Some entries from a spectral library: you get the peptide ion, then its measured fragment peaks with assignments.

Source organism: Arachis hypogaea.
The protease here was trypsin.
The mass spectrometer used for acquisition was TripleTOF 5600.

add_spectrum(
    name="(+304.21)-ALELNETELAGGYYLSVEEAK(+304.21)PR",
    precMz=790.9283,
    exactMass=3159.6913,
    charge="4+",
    mz=[136.075, 141.092, 143.100, 145.100, 147.105, 159.103, 163.105, 175.118, 201.182, 203.181, 219.193, 221.193, 223.105, 231.100, 244.094, 255.088, 272.175, 304.126, 304.162, 304.216, 305.211, 323.218, 327.123, 349.146, 363.191, 365.183, 376.246, 384.151, 404.280, 417.208, 418.293, 435.271, 439.178, 441.182, 451.308, 484.210, 489.318, 489.341, 491.257, 526.261, 529.296, 533.327, 538.301, 546.310, 548.356, 551.355, 564.415, 590.365, 602.323, 618.355, 618.376, 619.403, 621.336, 622.376, 705.432, 715.418, 731.468, 733.434, 759.390, 774.487, 775.511, 782.470, 803.470, 817.495, 820.475, 840.497, 845.483, 845.519, 863.491, 886.994, 902.484, 904.533, 921.531, 936.541, 966.510, 973.500, 974.535, 974.562, 1015.538, 1021.537, 1033.584, 1033.619, 1036.529, 1036.572, 1057.590, 1069.561, 1132.650, 1185.641, 1204.656, 1205.615, 1219.660, 1219.678, 1219.699, 1259.761, 1332.775, 1332.784, 1332.822, 1495.818, 1495.841, 1716.906],
    intensity=[999, 144, 274, 329, 180, 155, 134, 306, 545, 183, 344, 189, 136, 142, 135, 230, 144, 90, 143, 108, 278, 154, 90, 107, 145, 90, 657, 119, 117, 89, 243, 150, 93, 119, 335, 89, 135, 225, 89, 166, 170, 261, 100, 171, 91, 138, 107, 157, 98, 287, 829, 90, 89, 91, 121, 90, 297, 197, 104, 109, 110, 89, 121, 142, 241, 116, 236, 306, 92, 117, 116, 148, 115, 99, 118, 133, 179, 259, 145, 98, 245, 151, 118, 108, 140, 106, 253, 170, 108, 134, 203, 161, 396, 126, 189, 108, 154, 124, 145, 98],
    annotation=["imm. Y", "", "", "", "", "", "", "y1", "", "", "", "", "", "", "", "", "y2", "", "", "", "cleaved tag", "", "", "", "", "", "b1", "", "", "", "", "", "", "", "", "", "", "b2", "", "", "", "", "", "", "", "", "", "", "", "", "b3", "", "", "", "", "", "b4", "", "", "", "y4", "", "", "", "", "", "", "b5", "", "y13++", "", "", "", "", "", "", "b6", "", "", "", "y6", "", "", "", "b7-H2O", "", "y7", "", "b8", "", "", "", "y8", "", "y9", "", "", "", "y10", ""]
)
How sure: firm, 99%

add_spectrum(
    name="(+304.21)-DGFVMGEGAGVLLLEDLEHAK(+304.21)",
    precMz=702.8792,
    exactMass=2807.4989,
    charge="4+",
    mz=[110.070, 136.074, 143.098, 145.101, 175.116, 187.068, 199.178, 201.181, 203.182, 219.190, 221.193, 227.167, 244.095, 255.085, 257.158, 259.095, 270.182, 305.211, 312.161, 320.134, 322.231, 358.154, 358.173, 379.159, 396.185, 398.242, 399.237, 404.280, 418.306, 420.237, 420.265, 421.253, 424.275, 443.230, 451.205, 451.313, 452.275, 452.296, 471.239, 475.306, 477.246, 477.265, 485.268, 487.201, 508.343, 521.252, 522.341, 522.355, 522.378, 533.313, 548.365, 564.304, 567.304, 571.340, 573.303, 574.292, 588.396, 596.334, 597.312, 599.361, 624.322, 624.356, 629.844, 646.409, 659.411, 659.420, 659.441, 663.388, 695.374, 695.412, 723.351, 723.385, 723.403, 761.435, 764.382, 777.478, 782.384, 788.449, 831.474, 854.396, 854.433, 854.461, 859.473, 911.473, 912.452, 972.527, 1016.565, 1020.545, 1040.501, 1084.591, 1097.531, 1145.592, 1146.634, 1225.575, 1226.558, 1258.656, 1259.704, 1259.712, 1371.771, 1484.850],
    intensity=[160, 182, 140, 156, 96, 140, 102, 362, 160, 274, 96, 90, 123, 208, 90, 166, 112, 170, 55, 54, 69, 85, 80, 60, 53, 64, 64, 64, 69, 491, 55, 53, 53, 66, 59, 433, 155, 80, 90, 58, 151, 268, 53, 56, 72, 66, 112, 123, 59, 96, 69, 111, 59, 53, 58, 65, 85, 491, 74, 106, 999, 183, 104, 133, 235, 75, 80, 173, 63, 123, 83, 559, 440, 59, 54, 61, 54, 90, 54, 55, 224, 90, 98, 107, 69, 90, 111, 77, 64, 69, 117, 59, 81, 58, 95, 59, 55, 82, 78, 69],
    annotation=["imm. H", "", "", "", "", "", "", "", "", "", "", "", "", "", "", "", "", "cleaved tag", "", "", "", "", "", "", "", "", "", "", "", "b1", "", "", "", "", "", "y1", "", "", "int(LLED)", "", "", "b2", "", "int(EDLE)", "", "", "", "y2", "", "", "", "y7-H2O++", "", "y13+++", "y7++", "", "", "a3", "", "", "b3", "", "y8++", "", "y3", "", "", "", "", "", "", "", "b4", "", "", "", "", "y4", "", "", "b5", "", "", "b6", "", "", "y6", "", "b7", "y18-NH3++", "b8", "y7", "", "b10", "", "", "", "", "y9", "y10"]
)
How sure: firm, 99%